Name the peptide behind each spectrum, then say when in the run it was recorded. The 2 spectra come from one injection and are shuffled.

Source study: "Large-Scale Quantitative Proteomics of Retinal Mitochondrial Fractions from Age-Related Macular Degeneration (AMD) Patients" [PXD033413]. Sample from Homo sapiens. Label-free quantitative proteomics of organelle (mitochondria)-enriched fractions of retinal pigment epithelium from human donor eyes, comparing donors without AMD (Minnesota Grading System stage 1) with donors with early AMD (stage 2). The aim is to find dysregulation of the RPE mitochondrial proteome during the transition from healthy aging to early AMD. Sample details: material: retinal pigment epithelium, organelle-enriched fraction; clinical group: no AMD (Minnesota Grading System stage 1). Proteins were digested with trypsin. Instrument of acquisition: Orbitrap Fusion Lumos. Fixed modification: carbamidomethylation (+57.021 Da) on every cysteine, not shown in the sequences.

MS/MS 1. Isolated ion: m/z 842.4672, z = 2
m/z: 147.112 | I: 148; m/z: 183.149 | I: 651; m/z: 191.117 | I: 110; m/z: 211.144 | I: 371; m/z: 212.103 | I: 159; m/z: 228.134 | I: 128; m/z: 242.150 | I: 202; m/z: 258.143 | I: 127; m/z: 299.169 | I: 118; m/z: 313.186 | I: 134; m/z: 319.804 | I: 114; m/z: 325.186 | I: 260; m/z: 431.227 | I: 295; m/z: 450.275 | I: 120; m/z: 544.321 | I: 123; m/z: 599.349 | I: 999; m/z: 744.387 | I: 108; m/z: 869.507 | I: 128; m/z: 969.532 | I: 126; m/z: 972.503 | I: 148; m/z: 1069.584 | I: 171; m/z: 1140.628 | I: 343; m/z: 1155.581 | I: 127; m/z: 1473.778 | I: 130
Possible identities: {"PLYGIAEVEIPNIQK": 0.99}
Fragment matches: y1 (147.112); a2 (183.149); b2 (211.144); internal-PN (212.103); internal-NI (228.134); internal-IQ (242.150); y2-NH3 (258.143); internal-IPN (325.186); b4 (431.227); y5 (599.349); b7 (744.387); b9 (972.503); y9 (1069.584); y10 (1140.628); y13 (1473.778)
Eluted at 111.9 min

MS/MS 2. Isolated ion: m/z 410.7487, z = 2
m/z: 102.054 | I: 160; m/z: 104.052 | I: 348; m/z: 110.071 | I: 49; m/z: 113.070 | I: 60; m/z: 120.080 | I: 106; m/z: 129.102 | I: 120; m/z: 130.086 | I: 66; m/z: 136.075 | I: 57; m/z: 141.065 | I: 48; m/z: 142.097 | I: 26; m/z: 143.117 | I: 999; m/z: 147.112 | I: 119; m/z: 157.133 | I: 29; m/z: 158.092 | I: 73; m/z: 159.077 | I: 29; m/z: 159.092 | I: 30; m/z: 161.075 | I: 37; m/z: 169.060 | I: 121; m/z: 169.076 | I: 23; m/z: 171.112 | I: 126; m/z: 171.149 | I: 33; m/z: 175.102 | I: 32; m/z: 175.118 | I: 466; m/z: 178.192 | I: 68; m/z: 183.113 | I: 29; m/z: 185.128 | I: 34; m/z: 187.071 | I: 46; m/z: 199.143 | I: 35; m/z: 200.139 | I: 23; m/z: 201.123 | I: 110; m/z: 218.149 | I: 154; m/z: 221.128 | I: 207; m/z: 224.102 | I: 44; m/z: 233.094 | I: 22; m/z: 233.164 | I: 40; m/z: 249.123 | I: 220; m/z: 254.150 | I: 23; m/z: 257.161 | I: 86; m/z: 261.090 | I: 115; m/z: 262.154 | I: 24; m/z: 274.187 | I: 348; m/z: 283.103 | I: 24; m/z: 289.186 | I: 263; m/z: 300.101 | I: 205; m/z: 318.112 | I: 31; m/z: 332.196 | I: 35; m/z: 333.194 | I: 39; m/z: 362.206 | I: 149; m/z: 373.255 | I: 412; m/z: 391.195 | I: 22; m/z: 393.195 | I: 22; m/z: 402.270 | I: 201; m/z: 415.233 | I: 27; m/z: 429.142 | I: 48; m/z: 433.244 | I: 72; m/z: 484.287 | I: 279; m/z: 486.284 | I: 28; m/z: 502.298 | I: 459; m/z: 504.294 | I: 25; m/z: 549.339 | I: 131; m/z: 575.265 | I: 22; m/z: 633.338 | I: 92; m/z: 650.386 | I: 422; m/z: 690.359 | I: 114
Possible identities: {"GITFIAAK": 0.99}
Fragment matches: imm F (120.080); y1-H2O (129.102); y1-NH3 (130.086); a2 (143.117); y1 (147.112); b2 (171.112); y2-H2O (200.139); y2-NH3 (201.123); y2 (218.149); b3-H2O (254.150); y3 (289.186); internal-FIA (332.196); internal-ITF (362.206); y4 (402.270); internal-TFIA (433.244); y5 (549.339); y6 (650.386)
Eluted at 53.3 min